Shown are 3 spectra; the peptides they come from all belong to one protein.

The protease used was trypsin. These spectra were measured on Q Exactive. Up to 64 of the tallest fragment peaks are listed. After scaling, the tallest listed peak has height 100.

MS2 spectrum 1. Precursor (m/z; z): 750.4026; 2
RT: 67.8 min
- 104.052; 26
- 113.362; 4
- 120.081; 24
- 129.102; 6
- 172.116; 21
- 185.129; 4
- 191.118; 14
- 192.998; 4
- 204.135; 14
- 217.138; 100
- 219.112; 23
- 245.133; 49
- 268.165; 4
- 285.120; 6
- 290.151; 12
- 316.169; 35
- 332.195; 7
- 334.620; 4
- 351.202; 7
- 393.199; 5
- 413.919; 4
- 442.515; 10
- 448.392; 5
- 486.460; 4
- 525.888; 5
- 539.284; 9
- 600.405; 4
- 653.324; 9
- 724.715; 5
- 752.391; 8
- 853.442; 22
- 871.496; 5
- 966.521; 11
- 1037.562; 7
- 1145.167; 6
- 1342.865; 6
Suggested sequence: MLAFALTVNSTFGK (confidence 0.99)
What each peak is: 104.052 Imm-M | 120.081 Imm-F | 129.102 y1-H2O | 185.129 int. LA | 191.118 int. AF-CO | 204.135 y2 | 217.138 a2 | 219.112 int. AF | 245.133 b2 | 290.151 int. AFA | 316.169 b3 | 332.195 int. LAF | 351.202 y3 | 539.284 y5 | 653.324 y6 | 752.391 y7 | 853.442 y8 | 966.521 y9 | 1037.562 y10

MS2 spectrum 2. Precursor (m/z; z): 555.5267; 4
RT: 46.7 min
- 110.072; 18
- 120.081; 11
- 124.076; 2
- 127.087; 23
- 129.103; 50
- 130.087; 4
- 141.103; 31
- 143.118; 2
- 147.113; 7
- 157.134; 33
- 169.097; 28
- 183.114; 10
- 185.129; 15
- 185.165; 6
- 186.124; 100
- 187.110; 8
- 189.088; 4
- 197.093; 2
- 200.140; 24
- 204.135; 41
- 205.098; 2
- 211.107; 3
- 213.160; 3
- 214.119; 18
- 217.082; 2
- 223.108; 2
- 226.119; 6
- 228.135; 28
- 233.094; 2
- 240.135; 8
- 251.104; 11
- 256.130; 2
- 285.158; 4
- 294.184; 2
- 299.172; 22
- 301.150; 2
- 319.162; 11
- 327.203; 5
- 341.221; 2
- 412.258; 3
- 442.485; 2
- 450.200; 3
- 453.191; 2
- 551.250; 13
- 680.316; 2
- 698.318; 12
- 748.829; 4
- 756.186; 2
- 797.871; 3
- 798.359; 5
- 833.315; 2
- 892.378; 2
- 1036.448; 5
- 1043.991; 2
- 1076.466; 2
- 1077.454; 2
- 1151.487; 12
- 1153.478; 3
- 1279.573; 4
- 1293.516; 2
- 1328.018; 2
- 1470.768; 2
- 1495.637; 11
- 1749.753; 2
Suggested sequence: NVALNLVSEKDSGGHFTMDGK (confidence 0.99)
What each peak is: 110.072 Imm-H | 120.081 Imm-F | 129.103 y1-H2O | 130.087 y1-NH3 | 147.113 y1 | 157.134 int. AL-CO | 185.129 int. AL | 185.165 int. LV-CO | 186.124 a2 | 187.110 y2-NH3 | 189.088 int. SE-CO | 197.093 b2-NH3 | 200.140 int. LN-CO | 204.135 y2 | 213.160 int. LV | 214.119 b2 | 217.082 int. SE | 228.135 int. LN | 233.094 int. TM | 285.158 b3 | 299.172 int. ALN | 301.150 y3-H2O | 319.162 y3 | 327.203 int. NLV | 341.221 int. LNL | 412.258 int. ALNL | 450.200 y4 | 551.250 y5 | 680.316 y6-H2O | 698.318 y6 | 797.871 y15++ | 1036.448 y10 | 1151.487 y11 | 1279.573 y12 | 1495.637 y14

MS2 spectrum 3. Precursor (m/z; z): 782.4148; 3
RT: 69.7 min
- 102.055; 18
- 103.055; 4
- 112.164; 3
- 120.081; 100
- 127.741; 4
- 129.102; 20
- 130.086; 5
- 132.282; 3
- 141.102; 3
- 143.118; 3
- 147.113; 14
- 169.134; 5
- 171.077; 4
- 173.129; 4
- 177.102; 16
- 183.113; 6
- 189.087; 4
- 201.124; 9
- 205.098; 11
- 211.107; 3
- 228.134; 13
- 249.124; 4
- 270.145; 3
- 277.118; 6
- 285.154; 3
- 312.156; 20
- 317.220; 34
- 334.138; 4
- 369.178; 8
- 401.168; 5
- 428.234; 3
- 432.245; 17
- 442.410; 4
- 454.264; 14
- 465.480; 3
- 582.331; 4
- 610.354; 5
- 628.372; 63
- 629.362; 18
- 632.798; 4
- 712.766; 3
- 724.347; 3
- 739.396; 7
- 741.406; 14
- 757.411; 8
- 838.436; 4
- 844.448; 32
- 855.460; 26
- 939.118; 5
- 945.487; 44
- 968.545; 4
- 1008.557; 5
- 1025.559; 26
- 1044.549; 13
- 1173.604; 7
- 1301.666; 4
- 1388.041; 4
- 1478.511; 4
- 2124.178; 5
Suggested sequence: KVDDGLLNLGFEVTSEPVDGLK (confidence 0.99)
What each peak is: 102.055 Imm-E | 120.081 Imm-F | 129.102 y1-H2O | 130.086 y1-NH3 | 147.113 y1 | 171.077 int. TS-H2O | 173.129 int. VT-CO | 177.102 int. GF-CO | 183.113 int. VT-H2O | 189.087 int. TS | 201.124 int. VT | 205.098 int. GF | 228.134 int. LN | 249.124 b5-H2O++ | 277.118 int. FE | 285.154 int. NLG | 312.156 int. PVD | 317.220 y3 | 334.138 int. GFE | 369.178 int. PVDG | 401.168 int. DDGL | 428.234 b8++ | 432.245 y4 | 610.354 y6-H2O | 628.372 y6 | 739.396 y7-H2O | 741.406 b7 | 757.411 y7 | 838.436 b8-NH3 | 844.448 y8 | 855.460 b8 | 945.487 y9 | 968.545 b9 | 1025.559 b10 | 1044.549 y10 | 1173.604 y11 | 1301.666 b12

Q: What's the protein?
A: Major surface protein (HMPREF9195_00983, A0AA87NTL4, Treponema medium).

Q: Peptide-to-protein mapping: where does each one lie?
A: NVALNLVSEKDSGGHFTMDGK (91-111), MLAFALTVNSTFGK (279-292), KVDDGLLNLGFEVTSEPVDGLK (296-317).

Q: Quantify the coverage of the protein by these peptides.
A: Out of 508 residues, 57; that is 11%.